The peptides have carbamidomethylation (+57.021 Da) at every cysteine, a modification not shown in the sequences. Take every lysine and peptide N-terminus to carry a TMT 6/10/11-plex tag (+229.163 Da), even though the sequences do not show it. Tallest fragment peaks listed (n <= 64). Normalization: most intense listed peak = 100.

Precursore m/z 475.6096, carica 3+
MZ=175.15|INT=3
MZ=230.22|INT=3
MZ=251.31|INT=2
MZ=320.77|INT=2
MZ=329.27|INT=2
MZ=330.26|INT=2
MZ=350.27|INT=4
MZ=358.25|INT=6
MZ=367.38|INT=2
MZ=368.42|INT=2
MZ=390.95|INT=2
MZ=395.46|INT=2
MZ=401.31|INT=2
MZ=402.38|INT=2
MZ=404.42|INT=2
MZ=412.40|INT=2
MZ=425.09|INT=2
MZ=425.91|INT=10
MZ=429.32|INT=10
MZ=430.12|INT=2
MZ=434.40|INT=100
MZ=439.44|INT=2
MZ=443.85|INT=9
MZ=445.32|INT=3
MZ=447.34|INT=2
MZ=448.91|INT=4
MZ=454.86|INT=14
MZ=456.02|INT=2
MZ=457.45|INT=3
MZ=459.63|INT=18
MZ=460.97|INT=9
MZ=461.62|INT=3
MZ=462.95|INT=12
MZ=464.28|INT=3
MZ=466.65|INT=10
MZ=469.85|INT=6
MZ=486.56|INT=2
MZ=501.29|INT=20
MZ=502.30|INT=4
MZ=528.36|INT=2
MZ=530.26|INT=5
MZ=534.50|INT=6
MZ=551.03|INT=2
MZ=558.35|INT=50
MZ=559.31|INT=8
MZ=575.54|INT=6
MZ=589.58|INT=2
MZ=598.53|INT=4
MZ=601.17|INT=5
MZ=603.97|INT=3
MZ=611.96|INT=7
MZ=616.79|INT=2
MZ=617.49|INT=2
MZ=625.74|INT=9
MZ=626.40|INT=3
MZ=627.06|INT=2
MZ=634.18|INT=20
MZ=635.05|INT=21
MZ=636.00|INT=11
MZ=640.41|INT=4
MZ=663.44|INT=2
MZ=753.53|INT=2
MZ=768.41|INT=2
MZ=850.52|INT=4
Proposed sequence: QAEPLRPQTR
Match confidence: confident, 99%
Theoretical neutral mass: 1423.8099 Da
Error: -2.0 ppm
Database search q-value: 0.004
Precursor neutral mass: 1423.807 Da
Order taken from the database: P4-R6
Annotated peaks: y_1 = 175.15 | b_1 = 358.25 | a_2 = 401.31 | y_3 = 404.42 | b_2 = 429.32 | y_7++ = 434.40 | b_6++ = 462.95 | y_4 = 501.29 | y_4 isotope = 502.30 | a_3 = 530.26 | y_9++ = 534.50 | b_3 = 558.35 | b_3 isotope = 559.31 | b_8++ = 575.54 | b_9++ = 625.74

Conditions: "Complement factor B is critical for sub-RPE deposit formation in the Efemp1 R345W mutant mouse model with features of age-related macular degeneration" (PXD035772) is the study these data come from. In terms of species, the sample is from Mus musculus. Protease used: trypsin. Instrument: Orbitrap Fusion Lumos (fragmentation by CID). Low-resolution MS/MS; allow 0.5 m/z on fragment masses.